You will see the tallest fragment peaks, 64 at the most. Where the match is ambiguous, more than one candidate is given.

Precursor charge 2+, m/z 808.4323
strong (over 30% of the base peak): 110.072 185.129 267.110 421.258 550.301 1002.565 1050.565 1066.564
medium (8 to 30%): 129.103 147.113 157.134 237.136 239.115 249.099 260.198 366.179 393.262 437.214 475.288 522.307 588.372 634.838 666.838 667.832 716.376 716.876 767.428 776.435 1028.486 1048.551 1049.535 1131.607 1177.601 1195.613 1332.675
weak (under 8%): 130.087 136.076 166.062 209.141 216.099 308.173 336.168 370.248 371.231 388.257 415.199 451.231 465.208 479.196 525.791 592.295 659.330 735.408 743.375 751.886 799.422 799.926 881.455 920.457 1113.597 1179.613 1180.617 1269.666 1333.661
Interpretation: IAVHEPSFM(+15.99)ISQLK
Confidence: high
Elemental formula: C73H118N18O21S | Monoisotopic mass: 1614.8440 Da | Intensity explained: 86% | From protein: Stromal interaction molecule 2 (STIM2, Q9P246) | Protein's organism: Homo sapiens | Neutral mass: 1614.850 Da | Order not fixed by the main ion series: P6-F8
Peak identities:
147.113	y1
260.198	y2
388.257	y3
475.288	y4
588.372	y5
735.408	y6
1066.564	y9
1195.613	y10
1332.675	y11
666.838	y11++
716.376	y12++
751.886	y13++
185.129	b2
421.258	b4
550.301	b5
881.455	b8
1028.486	b9
129.103	y1-H2O
130.087	y1-NH3
370.248	y3-H2O
371.231	y3-NH3
1002.565	y9-CH4SO
1048.551	y9-H2O
1049.535	y9-NH3
1131.607	y10-CH4SO
1177.601	y10-H2O
634.838	y11-CH4SO++
743.375	y13-NH3++
157.134	a2
393.262	a4
522.307	a5
776.435	parent-CH4SO++
799.422	parent-H2O++
799.926	parent-NH3++
209.141	VH-CO internal
216.099	SQ internal
237.136	VH internal
239.115	HE-CO internal
249.099	HE-H2O internal
267.110	HE internal
308.173	AVH internal
366.179	VHE internal
437.214	AVHE internal
479.196	PSFM(+15.99) internal
110.072	immonium H
716.876	y12++ M+1

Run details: In terms of species, the sample is from Homo sapiens. The protein sample was treated with trypsin for digestion. Note that fragmentation was by HCD.